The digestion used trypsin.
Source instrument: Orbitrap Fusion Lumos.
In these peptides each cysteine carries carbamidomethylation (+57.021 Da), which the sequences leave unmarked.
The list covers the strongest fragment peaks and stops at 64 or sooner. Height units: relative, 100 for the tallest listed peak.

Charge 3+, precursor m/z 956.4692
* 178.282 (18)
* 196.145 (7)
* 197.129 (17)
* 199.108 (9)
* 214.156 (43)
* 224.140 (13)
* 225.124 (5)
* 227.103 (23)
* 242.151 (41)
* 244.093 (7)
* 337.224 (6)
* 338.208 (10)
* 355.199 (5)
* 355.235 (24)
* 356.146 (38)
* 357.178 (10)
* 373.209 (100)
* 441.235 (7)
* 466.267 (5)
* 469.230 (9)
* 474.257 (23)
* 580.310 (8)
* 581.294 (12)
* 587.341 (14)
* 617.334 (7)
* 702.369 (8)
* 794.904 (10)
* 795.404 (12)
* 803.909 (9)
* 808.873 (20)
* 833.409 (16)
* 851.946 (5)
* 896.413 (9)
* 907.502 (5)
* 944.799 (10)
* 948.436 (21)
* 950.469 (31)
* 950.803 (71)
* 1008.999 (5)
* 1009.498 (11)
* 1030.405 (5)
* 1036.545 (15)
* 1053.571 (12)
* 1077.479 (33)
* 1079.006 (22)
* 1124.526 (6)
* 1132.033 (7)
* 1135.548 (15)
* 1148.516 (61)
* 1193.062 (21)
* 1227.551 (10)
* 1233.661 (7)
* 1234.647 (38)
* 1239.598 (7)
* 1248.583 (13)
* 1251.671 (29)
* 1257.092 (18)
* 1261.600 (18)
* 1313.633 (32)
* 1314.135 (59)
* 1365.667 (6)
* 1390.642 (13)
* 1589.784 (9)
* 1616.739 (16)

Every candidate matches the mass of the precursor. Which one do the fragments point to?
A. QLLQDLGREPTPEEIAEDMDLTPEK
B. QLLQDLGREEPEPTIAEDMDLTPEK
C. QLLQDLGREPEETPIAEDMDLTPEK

Choice A (QLLQDLGREPTPEEIAEDMDLTPEK). Matched b and y fragment ions: 22 for A, 18 for B and 18 for C.

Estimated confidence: 0.99
Peaks accounted for: 373.209 y_3 | 474.257 y_4 | 587.341 y_5 | 702.369 y_6 | 833.409 y_7 | 948.436 y_8 | 1077.479 y_9 | 1148.516 y_10 | 1261.600 y_11 | 1390.642 y_12 | 1616.739 y_14 | 808.873 y_14++ | 1079.006 y_19++ | 1135.548 y_20++ | 1193.062 y_21++ | 1257.092 y_22++ | 1313.633 y_23++ | 242.151 b_2 | 355.235 b_3 | 1053.571 b_9 | 1251.671 b_11 | 803.909 b_14++ | 355.199 y_3-H2O | 1248.583 y_22-NH3++ | 224.140 b_2-H2O | 225.124 b_2-NH3 | 337.224 b_3-H2O | 338.208 b_3-NH3 | 466.267 b_4-NH3 | 580.310 b_5-H2O | 581.294 b_5-NH3 | 907.502 b_8-NH3 | 1036.545 b_9-NH3 | 1233.661 b_11-H2O | 1234.647 b_11-NH3 | 617.334 b_11-H2O++ | 1589.784 b_14-NH3 | 794.904 b_14-H2O++ | 851.946 b_15-NH3++ | 1008.999 b_18-H2O++ | 1009.498 b_18-NH3++ | 1132.033 b_20-H2O++ | 1239.598 b_22-NH3++ | 214.156 a_2 | 950.469 prec-H2O+++ | 950.803 prec-NH3+++ | 199.108 internal PT | 227.103 internal EP | 244.093 internal QD | 356.146 internal PEE | 357.178 internal LQD | 441.235 internal LTPE | 469.230 internal PEEI | 795.404 b_14-H2O++ M+1 | 1314.135 y_23++ M+1